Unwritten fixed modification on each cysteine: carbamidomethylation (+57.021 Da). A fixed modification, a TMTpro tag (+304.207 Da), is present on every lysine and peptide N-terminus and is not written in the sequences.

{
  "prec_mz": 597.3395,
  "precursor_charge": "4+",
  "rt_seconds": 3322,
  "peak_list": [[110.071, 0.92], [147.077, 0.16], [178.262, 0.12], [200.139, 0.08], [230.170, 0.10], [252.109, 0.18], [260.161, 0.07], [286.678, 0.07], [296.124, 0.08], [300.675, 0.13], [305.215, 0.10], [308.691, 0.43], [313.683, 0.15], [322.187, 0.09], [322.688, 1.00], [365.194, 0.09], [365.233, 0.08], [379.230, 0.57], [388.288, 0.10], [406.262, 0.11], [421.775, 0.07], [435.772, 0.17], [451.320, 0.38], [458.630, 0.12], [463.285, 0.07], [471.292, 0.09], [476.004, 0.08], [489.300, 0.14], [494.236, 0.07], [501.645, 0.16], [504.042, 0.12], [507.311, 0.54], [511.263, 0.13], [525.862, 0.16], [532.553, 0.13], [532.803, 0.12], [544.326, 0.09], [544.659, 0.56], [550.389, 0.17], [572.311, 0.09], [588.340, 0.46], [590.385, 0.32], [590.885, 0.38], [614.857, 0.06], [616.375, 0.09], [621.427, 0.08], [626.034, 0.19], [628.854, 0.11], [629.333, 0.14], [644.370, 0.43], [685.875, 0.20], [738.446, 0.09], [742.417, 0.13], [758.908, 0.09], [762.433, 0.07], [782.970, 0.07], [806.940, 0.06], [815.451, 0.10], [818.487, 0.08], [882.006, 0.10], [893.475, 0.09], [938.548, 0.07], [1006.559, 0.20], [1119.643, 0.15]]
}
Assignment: TTHLIAKEEMIHNLQ - secure
Modified residues: only the fixed ones
Calculated mass: 2385.3335 Da
Mass error: -1.9 ppm
Explained intensity: 59%
Protein: 26S proteasome non-ATPase regulatory subunit 12 (Psmd12, Q9D8W5)
Location: 442-456
Matched peaks: 110.07 (imm. H); 147.08 (y1); 252.11 (int. HN); 260.16 (y2); 305.22 (whole tag); 313.68 (b3-H2O^2); 322.69 (b3^2); 365.19 (int. IHN); 379.23 (b4^2); 406.26 (b1); 435.77 (b5^2); 458.63 (b7^3); 471.29 (b6^2); 489.30 (b2-H2O); 494.24 (y4-NH3); 501.65 (b8^3); 507.31 (b2); 511.26 (y4); 544.66 (b9^3); 588.34 (b10^3); 616.38 (a3); 626.03 (b11^3); 644.37 (b3); 758.91 (y10^2); 762.43 (int. AKEE); 806.94 (y11-NH3^2); 815.45 (y11^2); 882.01 (b10^2); 938.55 (b11^2)

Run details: The sample was sourced from Mus musculus. Experimental condition: material: heart. Proteolysis: trypsin. Acquisition: HCD on Orbitrap Fusion Lumos.